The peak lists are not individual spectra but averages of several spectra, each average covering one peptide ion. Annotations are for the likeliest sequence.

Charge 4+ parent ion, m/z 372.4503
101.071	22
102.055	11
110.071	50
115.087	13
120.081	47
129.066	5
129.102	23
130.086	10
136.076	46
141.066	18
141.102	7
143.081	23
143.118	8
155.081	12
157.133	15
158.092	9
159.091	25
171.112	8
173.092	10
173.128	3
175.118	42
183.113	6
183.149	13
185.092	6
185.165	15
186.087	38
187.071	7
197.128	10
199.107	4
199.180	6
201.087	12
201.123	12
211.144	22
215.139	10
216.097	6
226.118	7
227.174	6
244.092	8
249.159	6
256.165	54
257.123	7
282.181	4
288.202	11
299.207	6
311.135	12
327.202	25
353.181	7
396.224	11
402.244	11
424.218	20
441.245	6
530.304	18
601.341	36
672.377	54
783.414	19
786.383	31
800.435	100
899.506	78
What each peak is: 175.118 = y_1 +R; 288.202 = y_2 +L; 402.244 = y_3 +N; 530.304 = y_4 +Q; 601.341 = y_5 +A; 672.377 = y_6 +A; 800.435 = y_7 +Q; 899.506 = y_8 +V; 143.081 = b_2 +AA; 256.165 = b_3 +L; 327.202 = b_4 +A; 441.245 = b_5 +N; 158.092 = y_1-NH3; 783.414 = y_7-NH3; 424.218 = b_5-NH3; 115.087 = a_2; 299.207 = a_4; 186.087 = int(AN); 101.071 = Q immonium
Possible identities:
#1 AALANM(+15.99)VQAAQNLR | 99%
Mods: oxidation on M6 | Formula: C61H107N21O20S | Intensity explained: 53% | Cleavages seen: 12 of 13 | Order taken from the database: none

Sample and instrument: The sample comes from Escherichia coli. Fragmentation by HCD.